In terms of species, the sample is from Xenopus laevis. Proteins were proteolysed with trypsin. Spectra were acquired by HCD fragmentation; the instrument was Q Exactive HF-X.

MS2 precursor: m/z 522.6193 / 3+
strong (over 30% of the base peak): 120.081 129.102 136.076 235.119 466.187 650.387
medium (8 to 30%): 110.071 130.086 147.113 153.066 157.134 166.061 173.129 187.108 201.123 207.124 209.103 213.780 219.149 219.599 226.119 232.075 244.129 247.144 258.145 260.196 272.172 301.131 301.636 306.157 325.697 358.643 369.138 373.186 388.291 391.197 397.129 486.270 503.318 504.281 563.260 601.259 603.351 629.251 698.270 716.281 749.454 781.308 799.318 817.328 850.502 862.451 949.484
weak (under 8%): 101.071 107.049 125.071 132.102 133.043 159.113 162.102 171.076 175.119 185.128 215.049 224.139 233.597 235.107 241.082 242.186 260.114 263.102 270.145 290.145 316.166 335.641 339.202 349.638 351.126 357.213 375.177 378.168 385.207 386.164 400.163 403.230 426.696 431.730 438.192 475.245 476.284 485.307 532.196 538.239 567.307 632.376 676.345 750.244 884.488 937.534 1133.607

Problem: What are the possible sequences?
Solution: VFSVAISPNHLEPR 99%

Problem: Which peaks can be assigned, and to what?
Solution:
110.071	immonium H
120.081	immonium F
175.119	y1
219.149	a2
247.144	b2
272.172	y2
316.166	b3-H2O
431.730	y7++
475.245	y8++
476.284	a5
486.270	b5-H2O
504.281	b5
567.307	y10++
862.451	y7
949.484	y8
1133.607	y10